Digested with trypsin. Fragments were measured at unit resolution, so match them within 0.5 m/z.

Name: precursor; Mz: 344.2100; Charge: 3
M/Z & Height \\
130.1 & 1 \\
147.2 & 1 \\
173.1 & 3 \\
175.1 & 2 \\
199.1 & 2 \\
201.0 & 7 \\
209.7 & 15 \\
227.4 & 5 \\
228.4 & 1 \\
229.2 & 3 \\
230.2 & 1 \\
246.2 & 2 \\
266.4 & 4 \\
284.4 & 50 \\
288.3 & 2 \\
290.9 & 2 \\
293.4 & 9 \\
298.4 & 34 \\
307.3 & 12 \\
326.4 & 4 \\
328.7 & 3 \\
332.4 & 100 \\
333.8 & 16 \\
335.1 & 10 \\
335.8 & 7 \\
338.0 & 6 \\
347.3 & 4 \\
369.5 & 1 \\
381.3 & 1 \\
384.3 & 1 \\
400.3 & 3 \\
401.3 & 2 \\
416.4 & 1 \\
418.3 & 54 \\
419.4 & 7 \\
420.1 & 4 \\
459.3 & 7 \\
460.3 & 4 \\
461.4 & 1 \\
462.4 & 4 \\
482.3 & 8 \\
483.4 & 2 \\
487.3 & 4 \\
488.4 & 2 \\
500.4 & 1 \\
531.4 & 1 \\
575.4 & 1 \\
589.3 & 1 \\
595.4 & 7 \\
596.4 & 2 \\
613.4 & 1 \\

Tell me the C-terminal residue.
Lysine, K.

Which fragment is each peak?
246.2 (y2), 347.3 (y3), 418.3 (y4), 209.7 (y4²⁺), 266.4 (y5²⁺), 307.3 (b5²⁺), 229.2 (y2-NH3), 595.4 (b5-H2O), 298.4 (b5-H2O²⁺), 333.8 (b6-H2O²⁺), 419.4 (y4 isotope), 596.4 (b5-H2O isotope)

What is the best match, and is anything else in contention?
EKELIATVK [0.99]

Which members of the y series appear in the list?
y2, y3, y4 and y5.

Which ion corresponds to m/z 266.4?
Assignment for m/z 266.4: y5²⁺, i.e. the last 5 residues (IATVK), charge 2+.